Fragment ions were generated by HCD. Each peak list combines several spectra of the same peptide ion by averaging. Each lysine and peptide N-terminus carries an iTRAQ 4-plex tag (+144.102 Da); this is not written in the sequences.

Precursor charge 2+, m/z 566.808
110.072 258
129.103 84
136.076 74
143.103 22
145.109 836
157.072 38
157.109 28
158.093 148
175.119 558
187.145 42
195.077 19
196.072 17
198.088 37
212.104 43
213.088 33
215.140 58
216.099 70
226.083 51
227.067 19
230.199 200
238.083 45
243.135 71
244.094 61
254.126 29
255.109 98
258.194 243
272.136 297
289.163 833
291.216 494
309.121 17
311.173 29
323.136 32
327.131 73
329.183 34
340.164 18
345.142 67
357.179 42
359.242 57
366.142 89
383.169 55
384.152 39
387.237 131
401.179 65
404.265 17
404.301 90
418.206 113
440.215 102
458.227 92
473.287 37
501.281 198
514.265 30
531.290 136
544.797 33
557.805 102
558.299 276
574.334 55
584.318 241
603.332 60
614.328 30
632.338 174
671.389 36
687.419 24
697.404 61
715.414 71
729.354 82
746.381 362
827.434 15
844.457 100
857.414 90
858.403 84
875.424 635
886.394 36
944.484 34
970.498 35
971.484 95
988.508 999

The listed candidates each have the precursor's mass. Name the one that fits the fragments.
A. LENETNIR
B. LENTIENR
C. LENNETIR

LENTIENR (B). The b and y ion matches total 7 for A, 12 for B and 7 for C.

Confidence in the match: confident
Ion assignments:
145.109	intact tag
157.109	y1-H2O
158.093	y1-NH3
175.119	y1
187.145	int(TI-CO)
198.088	int(NT-H2O)
215.140	int(TI)
216.099	int(NT)
226.083	int(EN-H2O)
230.199	a1
243.135	int(IE)
244.094	int(EN)
258.194	b1
272.136	y2-NH3
289.163	y2
311.173	int(NTI-H2O)
327.131	int(ENT-H2O)
329.183	int(NTI)
345.142	int(ENT)
357.179	int(IEN)
359.242	a2
387.237	b2
401.179	y3-NH3
418.206	y3
458.227	int(ENTI)
473.287	a3
501.281	b3
514.265	y4-NH3
531.290	y4
557.805	precursor-H2O^2
558.299	precursor-NH3^2
584.318	b4-H2O
614.328	y5-H2O
632.338	y5
687.419	a5
697.404	b5-H2O
715.414	b5
729.354	y6-NH3
746.381	y6
827.434	b6-NH3
844.457	b6
857.414	y7-H2O
858.403	y7-NH3
875.424	y7